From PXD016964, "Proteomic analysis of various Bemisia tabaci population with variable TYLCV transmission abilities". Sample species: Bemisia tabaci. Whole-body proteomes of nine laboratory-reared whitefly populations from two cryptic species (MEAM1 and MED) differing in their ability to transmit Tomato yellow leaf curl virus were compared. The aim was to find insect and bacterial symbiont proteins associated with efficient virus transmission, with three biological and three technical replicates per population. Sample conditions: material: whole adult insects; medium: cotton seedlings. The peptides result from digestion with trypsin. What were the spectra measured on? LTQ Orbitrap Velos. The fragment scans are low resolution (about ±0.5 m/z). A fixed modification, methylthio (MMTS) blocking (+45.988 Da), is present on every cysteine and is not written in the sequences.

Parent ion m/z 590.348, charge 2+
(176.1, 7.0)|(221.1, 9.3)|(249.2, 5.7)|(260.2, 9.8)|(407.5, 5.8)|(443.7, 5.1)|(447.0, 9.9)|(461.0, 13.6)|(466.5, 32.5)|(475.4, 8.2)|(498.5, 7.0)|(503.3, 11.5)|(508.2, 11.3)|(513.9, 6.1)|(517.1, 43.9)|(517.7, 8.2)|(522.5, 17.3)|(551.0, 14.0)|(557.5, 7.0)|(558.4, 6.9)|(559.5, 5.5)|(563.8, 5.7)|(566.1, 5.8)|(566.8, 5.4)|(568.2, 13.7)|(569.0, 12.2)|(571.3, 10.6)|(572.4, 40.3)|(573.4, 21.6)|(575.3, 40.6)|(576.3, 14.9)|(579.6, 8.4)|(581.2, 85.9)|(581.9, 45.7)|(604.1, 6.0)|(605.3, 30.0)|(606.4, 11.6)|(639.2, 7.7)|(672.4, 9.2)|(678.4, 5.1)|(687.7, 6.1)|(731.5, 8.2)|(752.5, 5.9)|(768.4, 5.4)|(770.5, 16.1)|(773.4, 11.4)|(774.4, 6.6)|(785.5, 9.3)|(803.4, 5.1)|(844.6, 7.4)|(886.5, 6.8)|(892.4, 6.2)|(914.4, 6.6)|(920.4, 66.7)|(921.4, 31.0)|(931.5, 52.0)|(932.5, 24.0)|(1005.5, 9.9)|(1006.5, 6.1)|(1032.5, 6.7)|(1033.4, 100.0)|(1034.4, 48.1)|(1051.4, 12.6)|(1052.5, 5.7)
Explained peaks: 260.2 (y2 +LK) | 575.3 (y5 +PAF) | 731.5 (y6 +R) | 844.6 (y7 +L) | 931.5 (y8 +S) | 466.5 (y8 2+) | 1032.5 (y9 +T) | 249.2 (b2 +FT) | 605.3 (b5 +SLR) | 773.4 (b7 +PA) | 920.4 (b8 +F) | 1033.4 (b9 +L) | 914.4 (y8-NH3) | 221.1 (a2) | 892.4 (a8) | 517.1 (y9 2+ or b9 2+) | 581.2 (precursor-H2O 2+) | 576.3 (y5 M+1) | 606.4 (b5 M+1) | 774.4 (b7 M+1) | 921.4 (b8 M+1) | 932.5 (y8 M+1) | 1034.4 (b9 M+1)
Suggested sequence: FTSLRPAFLK
Conf.: 99%
PTMs: none
Monoisotopic mass: 1178.6812 Da
Backbone bonds with an ion: 8 of 9
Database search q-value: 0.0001
Protein: Acetyl-CoA acetyltransferase, mitochondrial (BEMITA_LOCUS9651, A0A9P0G5I0)
Position in protein: 242-251
Precursor neutral mass: 1178.681 Da